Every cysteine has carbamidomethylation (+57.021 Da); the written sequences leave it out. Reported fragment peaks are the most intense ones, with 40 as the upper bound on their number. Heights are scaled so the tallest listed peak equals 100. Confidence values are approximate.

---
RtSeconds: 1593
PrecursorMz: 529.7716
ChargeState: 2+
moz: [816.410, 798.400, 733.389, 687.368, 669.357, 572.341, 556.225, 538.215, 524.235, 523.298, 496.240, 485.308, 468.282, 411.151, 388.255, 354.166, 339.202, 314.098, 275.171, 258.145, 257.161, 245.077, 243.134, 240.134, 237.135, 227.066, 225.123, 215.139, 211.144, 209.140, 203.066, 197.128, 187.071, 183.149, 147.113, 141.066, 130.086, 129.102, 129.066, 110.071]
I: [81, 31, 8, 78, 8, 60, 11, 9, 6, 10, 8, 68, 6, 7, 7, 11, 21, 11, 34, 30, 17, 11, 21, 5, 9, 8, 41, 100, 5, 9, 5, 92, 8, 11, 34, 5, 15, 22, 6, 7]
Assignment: ELEDSPIQK - 0.99
Formula: C45H75N11O18
Theoretical neutral mass: 1057.5292 Da
Precursor mass error: -0.5 ppm
Intensity explained: 79%
Protein match: SSU ribosomal protein S1p (SMUL_0798, A0AA86AJX6)
Organism: Sulfurospirillum multivorans
Observed mass: 1057.529 Da
What each peak is:
m/z 129.102: y1-H2O
m/z 130.086: y1-NH3
m/z 147.113: y1
m/z 183.149: PI-CO internal
m/z 203.066: DS internal
m/z 211.144: PI internal
m/z 215.139: a2
m/z 225.123: b2-H2O
m/z 227.066: ED-H2O internal
m/z 243.134: b2
m/z 245.077: ED internal
m/z 257.161: y2-H2O
m/z 258.145: y2-NH3
m/z 275.171: y2
m/z 339.202: PIQ internal
m/z 354.166: b3-H2O
m/z 388.255: y3
m/z 468.282: y4-NH3
m/z 485.308: y4
m/z 556.225: b5-H2O
m/z 572.341: y5
m/z 669.357: y6-H2O
m/z 687.368: y6
m/z 798.400: y7-H2O
m/z 816.410: y7

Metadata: Species listed for the study: Sulfurospirillum multivorans and Sulfurospirillum cavolei NBRC 109482. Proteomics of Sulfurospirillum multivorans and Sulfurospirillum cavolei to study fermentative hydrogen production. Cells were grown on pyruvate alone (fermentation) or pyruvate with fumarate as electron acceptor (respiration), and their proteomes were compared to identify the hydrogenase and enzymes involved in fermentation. The sample: material: cells; extract: crude extract, short SDS gel cleanup. Digestion enzyme: trypsin. Mass spectrometer: Orbitrap Fusion. Fragmentation method: HCD.